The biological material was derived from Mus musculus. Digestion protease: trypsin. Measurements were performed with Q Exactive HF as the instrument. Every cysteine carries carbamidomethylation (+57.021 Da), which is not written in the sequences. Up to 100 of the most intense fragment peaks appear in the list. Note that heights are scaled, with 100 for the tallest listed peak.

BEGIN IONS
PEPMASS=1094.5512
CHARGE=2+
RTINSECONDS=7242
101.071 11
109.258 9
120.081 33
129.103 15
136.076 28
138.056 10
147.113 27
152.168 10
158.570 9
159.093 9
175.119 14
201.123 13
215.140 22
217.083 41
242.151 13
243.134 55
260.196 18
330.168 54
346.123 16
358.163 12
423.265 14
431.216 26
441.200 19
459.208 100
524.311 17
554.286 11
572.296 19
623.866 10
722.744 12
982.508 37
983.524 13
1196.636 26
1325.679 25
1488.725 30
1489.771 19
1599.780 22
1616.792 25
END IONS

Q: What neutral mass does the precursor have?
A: The expression (m/z − 1.00728) × 2 evaluates to 2187.088 Da.

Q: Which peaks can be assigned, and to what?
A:
Q immonium: 101.07
y(1)-18: 129.10
Y immonium: 136.08
y(1): 147.11
LS internal: 201.12
TL internal: 215.14
b(2): 217.08
IQ internal: 242.15
LE internal: 243.13
y(2): 260.20
b(3): 330.17
SEE internal: 346.12
DLE internal: 358.16
y(3): 423.27
a(4): 431.22
b(4)-18: 441.20
b(4): 459.21
y(4): 524.31
b(5)-18: 554.29
b(5): 572.30
y(8): 982.51
y(10): 1196.64
y(11): 1325.68
y(12): 1488.73
y(13)-17: 1599.78
y(13): 1616.79

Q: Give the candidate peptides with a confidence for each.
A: TDLEIQYETLSEELTYLK, 0.99

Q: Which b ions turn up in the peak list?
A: b2, b3, b4 and b5.

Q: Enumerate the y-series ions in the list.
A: y1, y2, y3, y4, y8, y10, y11, y12 and y13.

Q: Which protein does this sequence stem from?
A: Keratin, type I cytoskeletal 25 (Krt25, Q8VCW2), residues 197 to 214.